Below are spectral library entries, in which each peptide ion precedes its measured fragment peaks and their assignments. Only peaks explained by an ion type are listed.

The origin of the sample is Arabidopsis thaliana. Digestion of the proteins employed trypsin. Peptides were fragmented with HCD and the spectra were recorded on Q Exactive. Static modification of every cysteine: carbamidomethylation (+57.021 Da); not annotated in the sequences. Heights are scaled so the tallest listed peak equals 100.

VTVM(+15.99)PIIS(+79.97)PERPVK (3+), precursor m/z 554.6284
173.129;63.53 (a2)
183.113;20.59 (b2-H2O)
183.149;16.67 (PI-CO internal)
201.123;57.32 (b2)
211.144;12.34 (PI internal)
247.111;24.46 (VM(+15.99) internal)
282.181;39.48 (b3-H2O)
348.159;16.19 (TVM(+15.99) internal)
363.220;16.09 (y6 2+)
447.228;15.42 (b4)
487.923;20.78 (y12 3+)
521.973;29.39 (precursor-H3PO4 3+)
548.626;13.28 (precursor-H2O 3+)
559.340;100.00 (y10-H3PO4 2+)
608.328;92.82 (y10 2+)
632.858;47.12 (y11-H3PO4 2+)
681.849;29.54 (y11 2+)
725.431;16.83 (y6)
731.382;24.91 (y12 2+)
731.883;26.39 (y12 2+ iso1)
732.915;18.15 (y13-H3PO4 2+)
781.902;24.44 (y13 2+)
794.455;11.38 (y7-H3PO4)
907.536;24.56 (y8-H3PO4)
1117.671;31.98 (y10-H3PO4)
1215.654;11.21 (y10)
Probability: 99%

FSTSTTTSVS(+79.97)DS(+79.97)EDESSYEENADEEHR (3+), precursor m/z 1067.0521
235.108;48.84 (b2)
312.178;40.97 (y2)
318.145;68.58 (b3-H2O)
405.177;30.52 (b4-H2O)
506.224;24.84 (b5-H2O)
564.731;29.23 (y9 2+)
570.264;43.94 (y4)
646.261;28.13 (y10 2+)
685.289;45.39 (y5)
733.297;37.44 (y12 2+)
756.328;38.96 (y6)
870.370;56.90 (y7)
999.413;64.17 (y8)
1003.351;23.64 (y16 2+)
1034.392;100.00 (precursor-H3PO4 3+)
1061.382;41.49 (precursor-NH3 3+)
1095.373;56.70 (y18-H3PO4 2+)
1128.456;61.68 (y9)
1144.362;50.36 (y18 2+)
1188.423;68.58 (y20-H3PO4 2+)
1237.411;31.16 (y20 2+)
1238.944;48.39 (y21-H3PO4 2+)
1287.932;27.17 (y21 2+)
1289.469;59.71 (y22-H3PO4 2+)
1291.513;49.80 (y10)
1338.461;29.98 (y22 2+)
1339.993;31.00 (y23-H3PO4 2+)
1378.552;34.51 (y11)
1465.582;34.21 (y12)
Probability: 98%

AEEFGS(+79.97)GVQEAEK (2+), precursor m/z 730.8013
173.092;47.12 (a2)
201.087;100.00 (b2)
330.130;68.77 (b3)
406.159;23.71 (EEF internal)
476.232;19.64 (y4)
566.237;21.00 (y10 2+)
581.771;22.51 (y11-H3PO4 2+)
587.266;25.42 (y5-NH3)
604.293;37.76 (y5)
681.819;41.48 (precursor-H3PO4 2+)
721.803;20.72 (precursor-H2O 2+)
760.382;20.19 (y7)
886.424;90.26 (y9-H3PO4)
984.399;30.66 (y9)
1033.495;43.31 (y10-H3PO4)
1131.473;29.14 (y10)
Probability: 99%